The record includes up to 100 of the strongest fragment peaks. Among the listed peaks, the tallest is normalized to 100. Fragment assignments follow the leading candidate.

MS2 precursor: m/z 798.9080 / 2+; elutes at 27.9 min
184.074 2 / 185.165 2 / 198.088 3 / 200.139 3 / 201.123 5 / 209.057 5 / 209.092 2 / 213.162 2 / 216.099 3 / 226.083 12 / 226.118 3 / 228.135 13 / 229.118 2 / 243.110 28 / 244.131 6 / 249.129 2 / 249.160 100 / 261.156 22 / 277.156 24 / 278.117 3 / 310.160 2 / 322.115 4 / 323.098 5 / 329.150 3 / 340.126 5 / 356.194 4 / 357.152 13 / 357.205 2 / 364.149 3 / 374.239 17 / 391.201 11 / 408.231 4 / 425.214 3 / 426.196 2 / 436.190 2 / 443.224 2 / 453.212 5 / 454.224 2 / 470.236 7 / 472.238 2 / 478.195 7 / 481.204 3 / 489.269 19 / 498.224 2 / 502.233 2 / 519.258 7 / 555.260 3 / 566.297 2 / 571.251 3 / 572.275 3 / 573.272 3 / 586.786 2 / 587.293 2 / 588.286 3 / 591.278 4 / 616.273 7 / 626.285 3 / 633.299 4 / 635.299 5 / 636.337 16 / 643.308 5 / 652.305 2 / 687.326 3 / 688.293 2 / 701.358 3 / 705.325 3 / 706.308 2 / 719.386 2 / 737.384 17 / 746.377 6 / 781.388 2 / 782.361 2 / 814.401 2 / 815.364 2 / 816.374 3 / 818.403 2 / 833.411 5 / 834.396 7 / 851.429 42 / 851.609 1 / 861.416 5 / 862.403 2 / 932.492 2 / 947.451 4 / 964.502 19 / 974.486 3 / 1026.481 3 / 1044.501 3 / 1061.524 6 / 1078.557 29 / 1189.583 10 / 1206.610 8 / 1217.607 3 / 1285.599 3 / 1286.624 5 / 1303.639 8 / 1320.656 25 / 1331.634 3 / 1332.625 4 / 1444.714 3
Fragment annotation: 198.088: internal NT-H2O; 200.139: internal IN-CO; 201.123: internal DL-CO; 216.099: internal NT; 228.135: internal IN; 229.118: internal DL; 243.110: internal NQ; 244.131: y2-NH3; 249.160: a2; 261.156: y2; 277.156: b2; 356.194: internal INQ; 357.152: internal NQN; 364.149: internal TFD; 374.239: y3; 391.201: b3; 443.224: internal NINT; 470.236: internal INQN; 472.238: y4-NH3; 478.195: internal NTFD; 489.269: y4; 502.233: b4-NH3; 519.258: b4; 616.273: b5-NH3; 633.299: b5; 636.337: y5; 719.386: y6-H2O; 737.384: y6; 746.377: b6; 833.411: y7-H2O; 834.396: y7-NH3; 851.429: y7; 964.502: y8; 1061.524: y9-NH3; 1078.557: y9; 1189.583: y10-NH3; 1206.610: y10; 1303.639: y11-NH3; 1320.656: y11
Best candidate: YINQNINTFDLNK - 99%
PTMs: none
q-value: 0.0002
Observed mass: 1595.801 Da

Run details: Sample conditions: organism: Plasmodium falciparum; strain: NF54; extract: streptavidin pull-down of biotinylated proteins; method: nanoLC-MS/MS Orbitrap Exploris 480 DDA positive mode. Digested with trypsin. Frag. method: HCD.